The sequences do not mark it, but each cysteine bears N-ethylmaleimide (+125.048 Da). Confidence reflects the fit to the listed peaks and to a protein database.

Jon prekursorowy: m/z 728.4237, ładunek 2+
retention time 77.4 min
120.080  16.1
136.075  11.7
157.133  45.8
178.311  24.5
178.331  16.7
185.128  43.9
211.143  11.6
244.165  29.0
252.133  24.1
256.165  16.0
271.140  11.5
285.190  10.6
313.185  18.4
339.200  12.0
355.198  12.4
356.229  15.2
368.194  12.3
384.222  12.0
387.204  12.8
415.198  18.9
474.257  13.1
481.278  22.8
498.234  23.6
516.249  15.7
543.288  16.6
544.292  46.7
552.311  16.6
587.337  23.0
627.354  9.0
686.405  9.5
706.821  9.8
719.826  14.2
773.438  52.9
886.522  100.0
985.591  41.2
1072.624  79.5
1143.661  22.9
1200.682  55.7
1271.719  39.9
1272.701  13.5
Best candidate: ALAGASVISVLTEPK
Confidence in the match: near certain, 99%
Modifications: none
Chemical formula: C65H114N16O21
Precursor mass error: -1.1 ppm
Bond coverage: 11 of 14
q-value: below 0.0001
Observed mass: 1454.833 Da
Peptide ends: one end was not made by the enzyme
Assigned peaks:
157.133 a2
185.128 b2
244.165 y2
256.165 b3
285.190 a4
313.185 b4
355.198 y3-H2O
356.229 a5
384.222 b5
474.257 y4
552.311 b7-H2O
587.337 y5
627.354 y13-H2O++
686.405 y6
773.438 y7
886.522 y8
985.591 y9
1072.624 y10
1143.661 y11
1200.682 y12
1271.719 y13

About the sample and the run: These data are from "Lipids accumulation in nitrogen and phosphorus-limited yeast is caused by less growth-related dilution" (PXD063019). Species in the dataset: Yarrowia lipolytica and Rhodotorula toruloides. Sample details: strain: IFO0880; material: cells; method: label-free data-dependent acquisition, Orbitrap Fusion Lumos. Digested with trypsin. Peptides were fragmented with HCD.